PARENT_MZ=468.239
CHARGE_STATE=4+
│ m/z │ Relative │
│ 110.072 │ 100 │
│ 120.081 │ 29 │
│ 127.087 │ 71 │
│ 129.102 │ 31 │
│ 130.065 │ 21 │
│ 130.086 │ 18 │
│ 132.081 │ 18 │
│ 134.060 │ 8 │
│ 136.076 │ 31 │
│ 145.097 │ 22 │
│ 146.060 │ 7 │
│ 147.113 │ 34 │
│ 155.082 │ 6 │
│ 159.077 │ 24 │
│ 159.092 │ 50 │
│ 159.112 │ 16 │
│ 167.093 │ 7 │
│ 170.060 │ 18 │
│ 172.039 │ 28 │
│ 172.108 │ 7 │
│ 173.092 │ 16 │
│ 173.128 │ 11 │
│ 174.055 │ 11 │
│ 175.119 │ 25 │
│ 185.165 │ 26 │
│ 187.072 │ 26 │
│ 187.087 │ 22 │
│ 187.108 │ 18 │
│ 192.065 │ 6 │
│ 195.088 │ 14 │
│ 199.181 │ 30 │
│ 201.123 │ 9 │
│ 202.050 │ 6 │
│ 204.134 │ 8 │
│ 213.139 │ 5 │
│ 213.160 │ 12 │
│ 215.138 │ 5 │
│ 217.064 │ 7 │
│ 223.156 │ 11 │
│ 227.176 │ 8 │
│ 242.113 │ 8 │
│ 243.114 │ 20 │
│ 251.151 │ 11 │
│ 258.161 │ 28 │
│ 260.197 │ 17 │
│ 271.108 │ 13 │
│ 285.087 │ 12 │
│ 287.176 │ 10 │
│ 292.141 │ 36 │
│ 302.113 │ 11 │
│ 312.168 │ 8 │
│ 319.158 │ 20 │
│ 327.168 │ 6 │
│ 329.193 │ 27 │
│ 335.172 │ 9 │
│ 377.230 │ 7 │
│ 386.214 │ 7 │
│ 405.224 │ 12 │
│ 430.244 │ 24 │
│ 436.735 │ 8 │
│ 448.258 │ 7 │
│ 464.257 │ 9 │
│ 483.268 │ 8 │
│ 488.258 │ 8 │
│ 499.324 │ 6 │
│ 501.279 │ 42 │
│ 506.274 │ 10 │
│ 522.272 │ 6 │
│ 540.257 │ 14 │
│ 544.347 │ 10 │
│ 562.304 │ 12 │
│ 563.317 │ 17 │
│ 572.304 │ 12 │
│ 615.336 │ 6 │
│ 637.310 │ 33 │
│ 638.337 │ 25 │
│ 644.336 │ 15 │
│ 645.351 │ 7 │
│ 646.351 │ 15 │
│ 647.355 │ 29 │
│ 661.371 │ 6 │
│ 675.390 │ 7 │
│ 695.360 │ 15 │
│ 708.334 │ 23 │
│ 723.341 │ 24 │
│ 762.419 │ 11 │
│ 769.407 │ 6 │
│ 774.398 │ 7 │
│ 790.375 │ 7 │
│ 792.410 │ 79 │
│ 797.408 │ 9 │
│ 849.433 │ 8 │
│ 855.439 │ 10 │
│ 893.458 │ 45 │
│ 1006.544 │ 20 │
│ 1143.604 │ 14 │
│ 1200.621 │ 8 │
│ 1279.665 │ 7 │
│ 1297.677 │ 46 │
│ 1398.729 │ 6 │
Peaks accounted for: 175.119 = y1 +R | 329.193 = y3 +PG | 430.244 = y4 +T | 501.279 = y5 +A | 638.337 = y6 +H | 695.360 = y7 +G | 792.410 = y8 +P | 893.458 = y9 +T | 1006.544 = y10 +I | 1143.604 = y11 +H | 572.304 = y11²⁺ | 1200.621 = y12 +G | 1297.677 = y13 +P | 1398.729 = y14 +T | 312.168 = y3-NH3 | 483.268 = y5-H2O | 774.398 = y8-H2O | 1279.665 = y13-H2O | 258.161 = a2 | 292.141 = PGH internal | 327.168 = ATPG internal | 405.224 = PGHI internal | 506.274 = PGHIT internal | 110.072 = immonium H | 159.092 = immonium W
Proposed sequence: VWDATPGHITPGHATPGR
Reliability: 0.99
Alternatives: -
Elemental formula: C83H124N26O24 | Calculated mass: 1868.9282 Da | Bonds covered: 13 of 17 | Neutral mass: 1868.927 Da | Order taken from the database: V1-A4, P16-G17

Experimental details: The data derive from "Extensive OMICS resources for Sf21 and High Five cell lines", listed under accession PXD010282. Organisms in this study: Spodoptera frugiperda and Trichoplusia ni. Recorded for this sample: strain: Sf21; material: cells; extract: tryptic peptides, high pH reversed-phase prefractionated; method: MaxQuant Andromeda peak list, HCD FTMS. Proteolytic enzyme: trypsin. Note that fragments of known charge are reported as if singly charged.